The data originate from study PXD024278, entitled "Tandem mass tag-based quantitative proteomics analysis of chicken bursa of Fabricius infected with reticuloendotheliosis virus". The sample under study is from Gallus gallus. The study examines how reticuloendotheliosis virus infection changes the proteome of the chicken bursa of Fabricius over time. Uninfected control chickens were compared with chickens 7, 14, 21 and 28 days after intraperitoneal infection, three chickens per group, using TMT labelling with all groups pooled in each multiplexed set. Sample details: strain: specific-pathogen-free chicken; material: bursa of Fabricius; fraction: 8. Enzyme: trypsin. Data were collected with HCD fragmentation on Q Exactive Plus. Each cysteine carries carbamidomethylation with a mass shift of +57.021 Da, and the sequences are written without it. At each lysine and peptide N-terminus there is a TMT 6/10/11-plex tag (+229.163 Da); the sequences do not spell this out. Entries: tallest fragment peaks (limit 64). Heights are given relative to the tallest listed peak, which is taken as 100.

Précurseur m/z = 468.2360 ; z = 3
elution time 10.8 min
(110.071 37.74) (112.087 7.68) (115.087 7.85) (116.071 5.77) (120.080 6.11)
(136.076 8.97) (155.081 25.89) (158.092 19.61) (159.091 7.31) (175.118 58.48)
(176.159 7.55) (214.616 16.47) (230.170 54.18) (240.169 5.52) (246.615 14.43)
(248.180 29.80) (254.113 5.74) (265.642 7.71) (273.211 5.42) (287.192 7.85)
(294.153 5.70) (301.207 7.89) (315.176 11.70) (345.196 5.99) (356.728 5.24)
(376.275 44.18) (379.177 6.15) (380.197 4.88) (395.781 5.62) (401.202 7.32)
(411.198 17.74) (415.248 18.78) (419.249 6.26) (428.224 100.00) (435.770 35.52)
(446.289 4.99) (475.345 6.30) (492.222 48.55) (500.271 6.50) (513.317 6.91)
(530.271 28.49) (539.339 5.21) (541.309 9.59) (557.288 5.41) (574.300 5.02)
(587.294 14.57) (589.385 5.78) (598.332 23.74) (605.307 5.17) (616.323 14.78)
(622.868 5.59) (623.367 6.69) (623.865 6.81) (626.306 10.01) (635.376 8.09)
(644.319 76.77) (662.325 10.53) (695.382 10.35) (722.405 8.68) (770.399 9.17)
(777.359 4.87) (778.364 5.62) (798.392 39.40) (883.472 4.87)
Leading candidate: GQDGGPGLP[Oxidation]GM[Oxidation]R [0.90]
Chemical formula: C54[13C]4H96N17[15N]O20S
Theoretical neutral mass: 1401.6874 Da
Error: -0.8 ppm
Backbone bonds with an ion: 10 of 11
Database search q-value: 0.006
Protein: Collagen alpha-1(III) chain (Fragments) (COL3A1, P12105)
Residues whose order the peaks leave open: G10-M11
Ion assignments:
428.224: y4-CH4SO
644.319: b5
175.118: y1
230.170: cleaved tag
492.222: y4
798.392: b7
530.271: b3
598.332: y6-CH4SO
158.092: y1-NH3
415.248: b2
214.616: y4-CH4SO²⁺
616.323: a5
587.294: b4
246.615: y4²⁺
315.176: y3-CH4SO
662.325: y6
695.382: y7-CH4SO
626.306: b5-H2O
541.309: y5-CH4SO
770.399: a7
287.192: b1
112.087: R-NH3 immonium
379.177: y3
605.307: y5
380.197: y7²⁺